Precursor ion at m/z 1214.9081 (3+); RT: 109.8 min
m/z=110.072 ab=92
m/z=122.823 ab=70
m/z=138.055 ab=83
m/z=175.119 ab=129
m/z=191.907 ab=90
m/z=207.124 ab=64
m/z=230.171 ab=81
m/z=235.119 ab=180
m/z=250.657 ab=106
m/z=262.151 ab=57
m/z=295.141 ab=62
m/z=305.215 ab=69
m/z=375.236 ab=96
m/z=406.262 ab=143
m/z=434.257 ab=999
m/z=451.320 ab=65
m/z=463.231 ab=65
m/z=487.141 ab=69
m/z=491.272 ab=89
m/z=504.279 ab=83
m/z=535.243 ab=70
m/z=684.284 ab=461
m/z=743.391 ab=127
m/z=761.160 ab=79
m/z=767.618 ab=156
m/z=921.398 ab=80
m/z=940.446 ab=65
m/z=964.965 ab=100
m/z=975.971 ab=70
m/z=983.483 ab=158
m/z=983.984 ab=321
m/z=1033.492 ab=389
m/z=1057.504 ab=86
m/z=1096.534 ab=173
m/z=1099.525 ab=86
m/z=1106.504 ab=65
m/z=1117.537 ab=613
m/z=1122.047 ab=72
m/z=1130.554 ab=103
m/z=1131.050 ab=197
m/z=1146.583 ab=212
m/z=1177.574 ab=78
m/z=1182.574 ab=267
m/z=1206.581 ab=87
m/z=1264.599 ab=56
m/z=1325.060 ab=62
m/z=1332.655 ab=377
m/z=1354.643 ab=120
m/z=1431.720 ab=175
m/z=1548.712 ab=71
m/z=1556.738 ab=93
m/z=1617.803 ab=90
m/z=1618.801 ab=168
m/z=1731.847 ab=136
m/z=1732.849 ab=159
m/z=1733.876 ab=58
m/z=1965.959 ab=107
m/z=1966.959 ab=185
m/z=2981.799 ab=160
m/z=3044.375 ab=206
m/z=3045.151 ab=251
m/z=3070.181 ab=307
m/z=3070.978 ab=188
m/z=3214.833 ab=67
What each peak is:
175.12 y1
262.15 y2
375.24 y3
504.28 y4
1033.49 y9
1146.58 y10
1332.66 y11
1431.72 y12
1617.80 y13
1731.85 y14
1965.96 y16
983.48 y16²⁺
434.26 b1
743.39 b4
1117.54 b8
1130.55 y19-H3PO4²⁺
1099.53 b8-H2O
1354.64 b11-H3PO4
1057.50 b17-H3PO4²⁺
406.26 a1
207.12 int. PH-CO
235.12 int. PH
535.24 int. PHNW
110.07 imm. H
305.22 cleaved tag
983.98 y16²⁺ isotope
1131.05 y19-H3PO4²⁺ isotope
1618.80 y13 isotope
1732.85 y14 isotope
1966.96 y16 isotope
Best match: [TMTpro]-EPPDSATDPAS[Phospho]PQPHNWVWLGTNQEELSR, 98%
Mods: a TMTpro tag on the N-terminus and phosphorylation on S11
Chemical formula: C150[13C]7H234N41[15N]2O55P
Bonds covered: 14 of 28
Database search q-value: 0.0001
Precursor neutral mass: 3641.702 Da

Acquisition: Organism: Mus musculus. The sample: material: whole brain; time: postnatal day 21; extract: phosphopeptide immunoaffinity enrichment. Digestion of the proteins employed trypsin. Recorded with HCD fragmentation (instrument: Orbitrap Fusion).